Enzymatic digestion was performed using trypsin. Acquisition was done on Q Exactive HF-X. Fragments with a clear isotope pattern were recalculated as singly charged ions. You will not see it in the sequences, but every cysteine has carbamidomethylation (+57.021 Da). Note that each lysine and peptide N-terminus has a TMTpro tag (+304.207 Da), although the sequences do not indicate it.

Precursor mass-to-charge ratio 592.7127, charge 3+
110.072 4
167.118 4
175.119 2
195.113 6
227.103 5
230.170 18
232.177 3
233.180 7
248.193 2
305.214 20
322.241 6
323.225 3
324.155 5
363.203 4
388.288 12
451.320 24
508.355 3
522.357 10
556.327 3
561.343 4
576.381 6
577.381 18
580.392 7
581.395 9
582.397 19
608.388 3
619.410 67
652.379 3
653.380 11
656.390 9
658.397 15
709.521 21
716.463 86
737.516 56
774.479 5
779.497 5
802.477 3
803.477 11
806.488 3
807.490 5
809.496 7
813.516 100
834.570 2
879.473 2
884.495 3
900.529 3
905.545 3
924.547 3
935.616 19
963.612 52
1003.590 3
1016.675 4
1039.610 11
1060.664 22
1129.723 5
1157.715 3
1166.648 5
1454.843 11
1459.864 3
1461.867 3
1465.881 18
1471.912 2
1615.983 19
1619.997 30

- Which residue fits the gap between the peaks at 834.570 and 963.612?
  The distance between the peaks is 129.042, which fits the residue mass of glutamate (E), 129.043.

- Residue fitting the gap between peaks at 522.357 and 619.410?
  With a residue mass of 97.053, proline (P) matches the gap of 97.053.

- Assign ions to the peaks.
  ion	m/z
internal PP-CO	167.12
internal PP	195.11
internal PE	227.10
whole tag	305.21
internal PEP	324.16
internal PPPA	363.20
y1	451.32
y2	522.36
y3	619.41
a1	709.52
y4	716.46
b1	737.52
y5	813.52
b2	834.57
y6-H2O	924.55
a3	935.62
b3	963.61
y7	1039.61
b4	1060.66
a5	1129.72
b5	1157.72

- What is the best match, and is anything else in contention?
  KPEPPPAK
Probability correct: 99%

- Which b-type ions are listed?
  b1, b2, b3, b4 and b5.

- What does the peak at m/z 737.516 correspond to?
  Peak at m/z 737.516, assigned b1: the first residue (K), charge 1+.

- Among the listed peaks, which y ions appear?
  y1, y2, y3, y4, y5 and y7.